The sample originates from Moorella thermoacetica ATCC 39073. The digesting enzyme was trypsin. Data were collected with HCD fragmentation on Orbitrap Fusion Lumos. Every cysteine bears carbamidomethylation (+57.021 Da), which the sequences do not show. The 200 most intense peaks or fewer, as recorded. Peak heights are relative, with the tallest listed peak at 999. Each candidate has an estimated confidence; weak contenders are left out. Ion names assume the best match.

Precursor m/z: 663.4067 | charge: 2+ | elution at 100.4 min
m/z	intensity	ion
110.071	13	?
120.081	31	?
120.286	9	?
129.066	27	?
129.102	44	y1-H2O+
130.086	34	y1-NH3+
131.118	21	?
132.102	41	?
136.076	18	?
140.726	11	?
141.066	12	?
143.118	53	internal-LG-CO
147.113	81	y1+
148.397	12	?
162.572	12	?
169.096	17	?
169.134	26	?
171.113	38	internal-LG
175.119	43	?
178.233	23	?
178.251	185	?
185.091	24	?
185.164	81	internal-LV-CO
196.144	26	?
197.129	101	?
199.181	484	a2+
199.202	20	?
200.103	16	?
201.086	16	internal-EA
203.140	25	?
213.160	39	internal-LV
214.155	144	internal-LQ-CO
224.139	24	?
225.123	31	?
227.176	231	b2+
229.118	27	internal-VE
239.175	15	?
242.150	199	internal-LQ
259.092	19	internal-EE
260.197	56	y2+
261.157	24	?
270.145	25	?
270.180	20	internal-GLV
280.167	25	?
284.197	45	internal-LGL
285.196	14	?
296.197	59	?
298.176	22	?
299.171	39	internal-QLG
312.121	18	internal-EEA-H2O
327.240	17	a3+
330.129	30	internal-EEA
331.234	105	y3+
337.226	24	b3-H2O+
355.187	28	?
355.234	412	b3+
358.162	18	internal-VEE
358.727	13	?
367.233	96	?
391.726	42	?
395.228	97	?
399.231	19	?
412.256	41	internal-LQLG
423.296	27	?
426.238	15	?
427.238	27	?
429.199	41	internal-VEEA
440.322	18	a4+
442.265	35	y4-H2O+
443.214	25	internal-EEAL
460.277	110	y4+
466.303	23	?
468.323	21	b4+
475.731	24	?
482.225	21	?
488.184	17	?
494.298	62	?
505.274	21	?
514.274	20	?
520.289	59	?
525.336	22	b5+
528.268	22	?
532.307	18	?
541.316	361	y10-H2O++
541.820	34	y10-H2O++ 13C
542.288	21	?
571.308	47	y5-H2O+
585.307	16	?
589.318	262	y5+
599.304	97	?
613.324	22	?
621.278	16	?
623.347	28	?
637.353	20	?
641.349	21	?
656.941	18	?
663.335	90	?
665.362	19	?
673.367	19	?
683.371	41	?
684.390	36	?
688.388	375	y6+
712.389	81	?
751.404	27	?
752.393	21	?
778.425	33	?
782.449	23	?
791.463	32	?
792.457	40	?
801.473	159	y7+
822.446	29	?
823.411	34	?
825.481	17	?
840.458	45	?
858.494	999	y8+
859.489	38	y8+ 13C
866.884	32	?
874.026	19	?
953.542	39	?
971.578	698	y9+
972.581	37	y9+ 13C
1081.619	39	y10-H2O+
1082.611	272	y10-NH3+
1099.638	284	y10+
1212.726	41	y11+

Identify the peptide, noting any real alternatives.
LLQLGLVEEALK [high]

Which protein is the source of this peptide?
4Fe-4S ferredoxin, iron-sulfur binding protein (Moth_0809, Q2RKB2), residues 57 to 68 (other genes whose proteins hold it: 2).